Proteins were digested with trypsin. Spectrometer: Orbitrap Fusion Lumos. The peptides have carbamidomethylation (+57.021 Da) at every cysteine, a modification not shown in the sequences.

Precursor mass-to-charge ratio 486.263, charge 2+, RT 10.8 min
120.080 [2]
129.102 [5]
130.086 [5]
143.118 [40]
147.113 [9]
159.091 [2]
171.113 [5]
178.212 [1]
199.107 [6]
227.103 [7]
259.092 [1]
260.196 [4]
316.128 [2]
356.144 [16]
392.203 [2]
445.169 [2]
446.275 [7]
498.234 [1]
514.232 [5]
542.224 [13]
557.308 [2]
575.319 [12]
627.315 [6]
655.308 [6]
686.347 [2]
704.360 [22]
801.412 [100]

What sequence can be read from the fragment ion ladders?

Neutral precursor mass: 970.511 Da, from m/z 486.263 at charge 2+.

For the y series, read from the C-terminus and start from water plus a proton (19.018):
y1 147.113: +128.095 = K
y2 260.196: +113.083 = L/I
y3 446.275: +186.079 = W
y4 575.319: +129.044 = E
y5 704.360: +129.041 = E
y6 801.412: +97.052 = P
Step from the last y ion to MH+: 170.11 = a gap (could be A + V, or G + L/I, in either order)

From these steps alone: {170.11}PEEWLK. I and L are not distinguished.

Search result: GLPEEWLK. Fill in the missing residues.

170.11 Da is GL, whose residues add up to 170.106.
Calculated mass 970.512 Da; observed 970.511 Da.

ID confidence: very high, 99%
Ion assignments: 129.102 y1-H2O, 130.086 y1-NH3, 143.118 a2, 147.113 y1, 159.091 imm(W), 171.113 b2, 199.107 int. PE-CO, 227.103 int. PE, 259.092 int. EE, 260.196 y2, 316.128 int. EW, 356.144 int. PEE, 392.203 y6-H2O++, 445.169 int. EEW, 446.275 y3, 542.224 int. PEEW, 557.308 y4-H2O, 575.319 y4, 655.308 int. PEEWL, 686.347 y5-H2O, 704.360 y5, 801.412 y6